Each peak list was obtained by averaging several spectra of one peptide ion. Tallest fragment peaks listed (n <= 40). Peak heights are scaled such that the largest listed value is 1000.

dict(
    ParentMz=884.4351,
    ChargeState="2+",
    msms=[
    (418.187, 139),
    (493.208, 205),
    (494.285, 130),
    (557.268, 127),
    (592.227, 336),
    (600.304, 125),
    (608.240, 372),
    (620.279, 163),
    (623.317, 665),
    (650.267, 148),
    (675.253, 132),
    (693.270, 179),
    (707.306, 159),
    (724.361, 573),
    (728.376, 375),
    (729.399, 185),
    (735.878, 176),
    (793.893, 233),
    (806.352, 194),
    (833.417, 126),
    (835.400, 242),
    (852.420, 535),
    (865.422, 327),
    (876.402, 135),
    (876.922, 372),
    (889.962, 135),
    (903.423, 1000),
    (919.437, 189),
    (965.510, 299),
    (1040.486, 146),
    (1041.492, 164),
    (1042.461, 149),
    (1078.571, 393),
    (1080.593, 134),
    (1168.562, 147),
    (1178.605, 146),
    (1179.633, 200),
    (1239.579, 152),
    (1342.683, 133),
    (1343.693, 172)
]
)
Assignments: y4 493.208, b7 600.304, y5 608.240, y11++ 620.279, y6 707.306, b8 728.376, y7 806.352, b9 865.422, y8 903.423, y9 1040.486, y9 isotope 1041.492, y10 1168.562, y11 1239.579
Candidate: AAAMALAQHPVVN(deam)ASC(cam)R - firm
Modified residues: deamidation on N13 and carbamidomethylation on C16
Elemental formula: C73H122N24O23S2
Share of listed intensity explained: 36%
Cleavages seen: 8 of 16
Stretches of unproven order: A1-L6, A14-R17

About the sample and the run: The sample originates from Zea mays. Fragmentation was carried out by CID.